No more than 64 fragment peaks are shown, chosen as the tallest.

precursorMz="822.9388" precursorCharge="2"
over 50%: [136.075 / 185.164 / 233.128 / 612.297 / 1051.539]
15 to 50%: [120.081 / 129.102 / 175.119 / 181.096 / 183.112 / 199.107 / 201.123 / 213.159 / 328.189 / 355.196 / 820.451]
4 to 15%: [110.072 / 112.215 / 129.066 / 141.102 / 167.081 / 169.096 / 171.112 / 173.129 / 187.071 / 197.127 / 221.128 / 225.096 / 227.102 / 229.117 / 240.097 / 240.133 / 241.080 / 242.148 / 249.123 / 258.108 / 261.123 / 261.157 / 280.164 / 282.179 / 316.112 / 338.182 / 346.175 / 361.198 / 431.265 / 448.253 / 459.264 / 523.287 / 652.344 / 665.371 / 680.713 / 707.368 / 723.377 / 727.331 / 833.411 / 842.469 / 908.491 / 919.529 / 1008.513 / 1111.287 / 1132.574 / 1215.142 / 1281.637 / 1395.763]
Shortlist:
1. HLLTEPVKDHNWR (0.90)
PTMs: none; Chemical formula: C74H113N23O20; Monoisotopic mass: 1643.8532 Da; Share of listed intensity explained: 19%; Species: Homo sapiens; Observed mass: 1643.863 Da; Order taken from the database: H1-L3, T4-E5, P6-K8, H10-N11
Fragment ions:
  110.07 immonium H
  175.12 y1
  361.20 y2
  612.30 y4
  727.33 y5
  1051.54 y8
  1281.64 y10

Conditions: This sample is of Homo sapiens origin. Fragmentation was carried out by HCD.